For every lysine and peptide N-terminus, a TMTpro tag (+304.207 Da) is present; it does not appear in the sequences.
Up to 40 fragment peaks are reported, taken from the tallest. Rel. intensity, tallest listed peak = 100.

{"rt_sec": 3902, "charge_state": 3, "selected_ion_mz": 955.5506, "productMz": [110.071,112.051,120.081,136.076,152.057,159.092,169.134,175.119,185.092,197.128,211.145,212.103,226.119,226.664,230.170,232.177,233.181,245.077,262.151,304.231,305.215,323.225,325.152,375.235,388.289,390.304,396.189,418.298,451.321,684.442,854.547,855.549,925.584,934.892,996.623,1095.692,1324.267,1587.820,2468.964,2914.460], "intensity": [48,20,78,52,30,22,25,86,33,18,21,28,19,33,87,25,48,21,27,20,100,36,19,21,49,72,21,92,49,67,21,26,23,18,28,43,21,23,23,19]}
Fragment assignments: 175.119 = y1, 262.151 = y2, 305.215 = tag ion, 375.235 = y3, 390.304 = a1, 418.298 = b1, 684.442 = y6, 854.547 = y8, 925.584 = y9, 996.623 = y10, 1095.692 = y11
Best candidate: IM[+15.9949]QTDEEIGKVAAAVPVIISR (confidence 90%)
Mods: oxidation on M2 | Formula: C114[13C]14H220N28[15N]4O38S | Calculated monoisotopic mass: 2863.6338 Da | Mass error: -1.3 ppm | Bonds covered: 9 of 20 | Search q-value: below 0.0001 | Protein: Dr1-associated corepressor (DRAP1, Q14919) | Organism: Homo sapiens | Order not fixed by the main ion series: M2-K10, A14-V15, P16-I18

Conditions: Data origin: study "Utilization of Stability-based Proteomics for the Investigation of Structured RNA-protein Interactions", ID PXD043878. The origin of the sample is Homo sapiens. Recorded for this sample: strain: LNCaP; material: nuclear lysate. Peptides were produced with trypsin as the protease. The peptide ions were fragmented by HCD; the mass spectrometer was Orbitrap Exploris 480.